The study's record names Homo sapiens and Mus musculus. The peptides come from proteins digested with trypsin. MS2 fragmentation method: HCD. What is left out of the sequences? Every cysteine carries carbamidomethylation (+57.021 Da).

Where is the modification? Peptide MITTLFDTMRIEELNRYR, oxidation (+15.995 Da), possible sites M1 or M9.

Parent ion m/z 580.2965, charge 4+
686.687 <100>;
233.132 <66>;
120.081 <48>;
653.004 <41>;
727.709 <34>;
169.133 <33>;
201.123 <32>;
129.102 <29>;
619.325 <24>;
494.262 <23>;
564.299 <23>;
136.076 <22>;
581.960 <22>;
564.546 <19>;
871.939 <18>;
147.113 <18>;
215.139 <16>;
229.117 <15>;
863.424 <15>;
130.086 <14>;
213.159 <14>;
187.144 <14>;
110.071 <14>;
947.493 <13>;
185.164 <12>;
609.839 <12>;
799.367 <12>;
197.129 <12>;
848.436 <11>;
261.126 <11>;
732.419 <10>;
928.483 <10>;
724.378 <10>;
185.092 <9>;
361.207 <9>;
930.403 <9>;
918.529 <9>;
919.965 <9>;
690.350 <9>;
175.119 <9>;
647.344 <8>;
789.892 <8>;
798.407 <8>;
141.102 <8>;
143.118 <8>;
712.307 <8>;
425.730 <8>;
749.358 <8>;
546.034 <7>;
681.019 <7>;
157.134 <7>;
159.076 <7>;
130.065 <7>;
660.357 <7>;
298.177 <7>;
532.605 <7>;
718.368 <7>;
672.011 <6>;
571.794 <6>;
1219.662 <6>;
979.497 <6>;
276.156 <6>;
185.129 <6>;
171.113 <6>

Evidence: y14^3 at 619.325, y15^3 at 653.004 and y16^3 at 686.687. Fits M1. Does not fit M9. It is on M1, making the peptide M[Oxidation]ITTLFDTMRIEELNRYR.

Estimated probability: 99%
Assigned peaks: imm(F) (120.081), imm(Y) (136.076), y1 (175.119), int. IT-28 (187.144), b2-64 (197.129), int. IT (215.139), a2 (233.132), b2 (261.126), b3-64 (298.177), y5^2 (361.207), y6^2 (425.730), y11^3 (494.262), y12^3 (532.605), precursor-64^4 (564.299), precursor-64^4 iso1 (564.546), y14^3 (619.325), y15^3 (653.004), y16^3 (686.687), y17^3 (724.378), y12-17^2 (789.892), y12^2 (798.407), y13-17^2 (863.424), y13^2 (871.939), y14-17^2 (919.965), y14^2 (928.483), y7 (979.497)